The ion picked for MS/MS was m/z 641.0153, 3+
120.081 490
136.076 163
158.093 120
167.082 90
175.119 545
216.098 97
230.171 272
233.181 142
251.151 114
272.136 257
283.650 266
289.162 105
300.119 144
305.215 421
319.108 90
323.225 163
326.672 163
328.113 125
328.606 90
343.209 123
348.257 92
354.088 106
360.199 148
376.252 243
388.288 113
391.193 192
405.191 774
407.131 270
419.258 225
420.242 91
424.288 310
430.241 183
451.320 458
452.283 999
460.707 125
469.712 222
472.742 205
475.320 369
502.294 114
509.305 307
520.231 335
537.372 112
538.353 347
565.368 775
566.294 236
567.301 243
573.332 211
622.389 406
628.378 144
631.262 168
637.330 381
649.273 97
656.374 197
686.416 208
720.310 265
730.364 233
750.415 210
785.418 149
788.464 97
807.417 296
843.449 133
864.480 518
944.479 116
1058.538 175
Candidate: (tmtpro)-NM(ox)ALLSQLYHSPAR
Est. probability: 0.99
Chemical formula: C78[13C]7H138N22[15N]2O24S | Calculated monoisotopic mass: 1920.0212 Da | Error: +1.5 ppm | Share of listed intensity explained: 25% | Backbone bonds with an ion: 11 of 13 | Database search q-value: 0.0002 | Protein match: ELAV-like protein 1 (Elavl1, B5DF91) | Location: 192-205 | Taxon: Rattus norvegicus | Observed mass: 1920.024 Da | Order not shown by the fragments: S6-Q7, P12-A13
Explained peaks:
120.081 490 ?
136.076 163 Y immonium
158.093 120 y1-NH3
167.082 90 ?
175.119 545 y1
216.098 97 ?
230.171 272 ?
233.181 142 ?
251.151 114 ?
272.136 257 ?
283.650 266 ?
289.162 105 ?
300.119 144 ?
305.215 421 intact tag
319.108 90 ?
323.225 163 ?
326.672 163 ?
328.113 125 ?
328.606 90 ?
343.209 123 y3
348.257 92 ?
354.088 106 ?
360.199 148 ?
376.252 243 ?
388.288 113 ?
391.193 192 ?
405.191 774 ?
407.131 270 ?
419.258 225 b1
420.242 91 ?
424.288 310 ?
430.241 183 y4
451.320 458 ?
452.283 999 ?
460.707 125 ?
469.712 222 ?
472.742 205 ?
475.320 369 ?
502.294 114 b2-CH4SO
509.305 307 ?
520.231 335 ?
537.372 112 ?
538.353 347 ?
565.368 775 ?
566.294 236 b2
567.301 243 y5
573.332 211 b3-CH4SO
622.389 406 ?
628.378 144 ?
631.262 168 ?
637.330 381 b3
649.273 97 ?
656.374 197 ?
686.416 208 b4-CH4SO
720.310 265 ?
730.364 233 y6
750.415 210 b4
785.418 149 ?
788.464 97 ?
807.417 296 ?
843.449 133 y7
864.480 518 ?
944.479 116 ?
1058.538 175 y9

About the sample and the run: This one is from Rattus norvegicus. Sample conditions: material: whole brain. Digestion: trypsin. The instrument in this experiment was Orbitrap Fusion; ions were fragmented by HCD.